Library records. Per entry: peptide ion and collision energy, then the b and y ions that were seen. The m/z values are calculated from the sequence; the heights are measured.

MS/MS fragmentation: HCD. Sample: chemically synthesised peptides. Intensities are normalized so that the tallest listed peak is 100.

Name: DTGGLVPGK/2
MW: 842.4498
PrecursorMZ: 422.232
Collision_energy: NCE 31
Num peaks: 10
147.113 7 y1
204.134 11 y2
217.082 9 b2
301.187 100 y3
331.125 6 b4
400.255 10 y4
444.209 3 b5
513.340 1 y5
570.361 4 y6
627.382 16 y7

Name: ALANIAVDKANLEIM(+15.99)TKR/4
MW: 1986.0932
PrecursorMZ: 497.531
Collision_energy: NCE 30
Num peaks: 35
175.119 14 y1
185.128 100 b2
256.166 10 b3
276.152 3 y4(2+)
303.214 3 y2
332.694 18 y5(2+)
370.208 19 b4
397.215 3 y6(2+)
404.262 10 y3
407.232 3 y10(3+)
445.575 5 y11(3+)
453.758 5 y7(2+)
478.598 13 y12(3+)
483.293 4 b5
502.277 42 y13(3+)
510.779 4 y8(2+)
539.971 24 y14(3+)
541.304 1 b11(2+)
546.298 10 y9(2+)
551.297 15 y4
577.986 16 y15(3+)
601.665 47 y16(3+)
610.345 17 y10(2+)
639.359 2 y17(3+)
664.381 15 y5
667.858 31 y11(2+)
717.393 42 y12(2+)
718.909 5 b14(2+)
752.911 92 y13(2+)
793.424 10 y6
809.453 22 y14(2+)
866.475 3 y15(2+)
906.508 3 y7
1020.551 6 y8
1091.588 5 y9

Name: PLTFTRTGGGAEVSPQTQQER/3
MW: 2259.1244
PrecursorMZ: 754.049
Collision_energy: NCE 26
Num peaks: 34
175.119 7 y1
211.144 29 b2
304.162 3 y2
312.192 12 b3
395.196 2 y6(2+)
432.220 6 y3
443.723 76 y7(2+)
487.239 27 y8(2+)
494.764 2 b10(2+)
530.283 9 b11(2+)
536.773 3 y9(2+)
560.279 6 y4
594.804 66 b12(2+)
644.338 24 b13(2+)
661.326 17 y5
687.854 29 b14(2+)
716.409 3 b6
789.385 9 y6
800.410 2 b16(2+)
817.457 1 b7
850.919 3 y16(2+)
886.438 100 y7
901.443 7 y17(2+)
973.470 53 y8
974.977 17 y18(2+)
988.521 2 b10
1025.501 86 y19(2+)
1059.558 7 b11
1072.538 13 y9
1082.043 18 y20(2+)
1188.601 25 b12
1201.581 2 y10
1287.669 12 b13
1374.701 16 b14

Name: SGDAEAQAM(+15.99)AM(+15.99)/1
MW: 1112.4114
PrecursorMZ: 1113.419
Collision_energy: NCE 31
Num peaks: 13
166.053 21 y1
237.090 100 y2
260.088 25 b3
331.125 17 b4
384.126 74 y3
455.163 71 y4
460.167 43 b5
531.205 74 b6
583.221 35 y5
654.259 36 y6
659.263 40 b7
730.300 79 b8
877.336 40 b9

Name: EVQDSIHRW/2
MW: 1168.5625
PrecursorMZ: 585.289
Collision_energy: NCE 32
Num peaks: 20
205.097 5 y1
229.118 12 b2
306.174 2 y4(2+)
349.690 5 y5(2+)
357.177 4 b3
361.198 45 y2
407.204 5 y6(2+)
471.233 21 y7(2+)
472.204 3 b4
483.244 11 b8(2+)
498.257 70 y3
520.767 12 y8(2+)
559.236 2 b5
611.341 27 y4
698.373 75 y5
809.379 2 b7
813.400 100 y6
941.459 97 y7
965.480 4 b8
1040.527 2 y8

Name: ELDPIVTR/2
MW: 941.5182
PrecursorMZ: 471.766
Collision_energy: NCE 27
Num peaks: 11
175.119 5 y1
243.134 8 b2
244.663 1 y4(2+)
276.167 30 y2
293.190 100 y5(2+)
350.703 15 y6(2+)
358.161 3 b3
375.235 44 y3
488.319 14 y4
585.372 82 y5
700.399 28 y6

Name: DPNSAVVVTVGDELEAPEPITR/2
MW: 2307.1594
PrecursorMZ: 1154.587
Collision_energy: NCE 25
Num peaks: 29
175.119 3 y1
276.167 4 y2
327.130 1 b3
414.162 4 b4
485.199 14 b5
486.303 14 y4
584.267 36 b6
683.336 41 b7
712.399 33 y6
782.404 34 b8
783.436 28 y7
883.452 12 b9
912.479 10 y8
982.520 7 b10
1025.563 7 y9
1039.542 3 b11
1154.569 100 b12
1269.632 6 y11
1283.611 2 b13
1326.654 48 y12
1396.695 3 b14
1425.722 14 y13
1525.738 5 b15
1526.770 37 y14
1596.775 7 b16
1625.838 21 y15
1724.906 17 y16
1822.870 1 b18
1823.975 7 y17

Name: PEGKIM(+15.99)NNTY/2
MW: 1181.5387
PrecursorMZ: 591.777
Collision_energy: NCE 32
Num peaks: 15
182.081 72 y1
227.103 100 b2
283.129 61 y2
284.124 21 b3
393.694 11 b7(2+)
412.219 41 b4
450.716 33 b8(2+)
478.729 31 y8(2+)
501.240 27 b9(2+)
525.303 33 b5
672.339 21 b6
786.381 23 b7
900.424 21 b8
956.451 49 y8
1085.493 24 y9

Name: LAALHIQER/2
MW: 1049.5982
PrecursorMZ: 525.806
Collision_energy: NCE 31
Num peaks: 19
175.119 13 y1
185.128 45 b2
256.166 58 b3
304.162 4 y2
341.685 72 y5(2+)
369.250 4 b4
398.227 31 y6(2+)
432.220 27 y3
433.746 60 y7(2+)
469.264 73 y8(2+)
506.309 15 b5
545.304 60 y4
619.393 6 b6
682.363 100 y5
747.451 2 b7
795.447 27 y6
866.484 40 y7
876.494 2 b8
937.521 11 y8

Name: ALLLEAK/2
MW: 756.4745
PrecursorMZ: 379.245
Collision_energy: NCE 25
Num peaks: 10
147.113 2 y1
185.128 32 b2
218.150 12 y2
287.184 6 y5(2+)
298.213 4 b3
343.726 4 y6(2+)
347.193 8 y3
460.277 28 y4
573.361 100 y5
686.445 7 y6

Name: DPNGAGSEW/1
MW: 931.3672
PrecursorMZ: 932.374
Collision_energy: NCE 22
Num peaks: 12
327.130 4 b3
334.140 3 y2
384.151 13 b4
455.188 60 b5
478.193 6 y4
512.210 27 b6
549.230 9 y5
599.242 42 b7
606.252 33 y6
720.295 28 y7
728.285 100 b8
817.348 12 y8

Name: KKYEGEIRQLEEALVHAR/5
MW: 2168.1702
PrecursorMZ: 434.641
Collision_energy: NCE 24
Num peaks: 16
192.111 57 y3(2+)
241.645 14 y4(2+)
246.156 43 y2
333.706 14 y6(2+)
383.215 100 y3
389.216 29 y10(3+)
398.227 29 y7(2+)
441.249 14 y11(3+)
462.749 14 y8(2+)
478.944 43 y12(3+)
482.283 43 y4
501.932 29 b12(3+)
525.611 14 b13(3+)
540.965 43 y14(3+)
752.394 29 b12(2+)
787.912 43 b13(2+)

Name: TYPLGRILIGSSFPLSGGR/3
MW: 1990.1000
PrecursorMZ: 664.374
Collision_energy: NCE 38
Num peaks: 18
175.119 10 y1
265.118 11 b2
289.162 4 y3
293.669 18 y6(2+)
376.194 25 y4
489.278 19 y5
586.331 80 y6
733.399 8 y7
758.933 10 y15(2+)
815.475 8 y16(2+)
820.431 6 y8
864.002 100 y17(2+)
907.463 4 y9
914.546 2 b8
964.485 19 y10
1077.569 8 y11
1190.653 5 y12
1303.737 3 y13